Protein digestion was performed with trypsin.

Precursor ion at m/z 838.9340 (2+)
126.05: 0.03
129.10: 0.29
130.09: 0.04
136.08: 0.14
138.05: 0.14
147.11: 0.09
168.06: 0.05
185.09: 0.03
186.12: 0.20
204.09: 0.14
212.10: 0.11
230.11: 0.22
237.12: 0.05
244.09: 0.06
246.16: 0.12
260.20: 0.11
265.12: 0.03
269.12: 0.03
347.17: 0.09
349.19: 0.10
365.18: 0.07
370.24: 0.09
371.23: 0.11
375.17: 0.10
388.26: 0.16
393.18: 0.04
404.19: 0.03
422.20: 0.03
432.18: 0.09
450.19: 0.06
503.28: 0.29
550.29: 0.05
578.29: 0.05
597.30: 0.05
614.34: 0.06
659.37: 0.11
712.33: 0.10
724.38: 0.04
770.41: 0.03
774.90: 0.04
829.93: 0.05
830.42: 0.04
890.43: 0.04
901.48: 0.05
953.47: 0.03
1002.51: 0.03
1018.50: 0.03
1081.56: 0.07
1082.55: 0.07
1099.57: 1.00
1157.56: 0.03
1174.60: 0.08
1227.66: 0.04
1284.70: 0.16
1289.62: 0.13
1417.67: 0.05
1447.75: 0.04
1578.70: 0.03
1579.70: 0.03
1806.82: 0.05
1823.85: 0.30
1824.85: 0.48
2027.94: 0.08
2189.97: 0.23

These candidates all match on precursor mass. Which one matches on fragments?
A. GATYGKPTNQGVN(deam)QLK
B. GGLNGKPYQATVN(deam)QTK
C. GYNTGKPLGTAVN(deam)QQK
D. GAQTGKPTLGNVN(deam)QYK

A.

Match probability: 0.99
Annotation: 129.10: y1-H2O | 130.09: y1-NH3 | 136.08: imm(Y) | 147.11: y1 | 186.12: GK internal | 212.10: b3-H2O | 230.11: b3 | 237.12: TY-CO internal | 244.09: N(deam)Q internal | 260.20: y2 | 265.12: TY internal | 349.19: YGK internal | 365.18: a4 | 370.24: y3-H2O | 371.23: y3-NH3 | 375.17: b4-H2O | 388.26: y3 | 393.18: b4 | 422.20: a5 | 432.18: b5-H2O | 450.19: b5 | 503.28: y4 | 550.29: y10++ | 578.29: b6 | 597.30: PTNQGV internal | 614.34: y11++ | 659.37: y6 | 724.38: y13++ | 770.41: y7-NH3 | 774.90: y14++ | 829.93: p-H2O++ | 830.42: p-NH3++ | 890.43: b9 | 901.48: y8 | 1002.51: y9 | 1018.50: b10 | 1081.56: y10-H2O | 1082.55: y10-NH3 | 1099.57: y10 | 1157.56: b12-NH3 | 1174.60: b12 | 1227.66: y11 | 1284.70: y12 | 1289.62: b13 | 1417.67: b14 | 1447.75: y13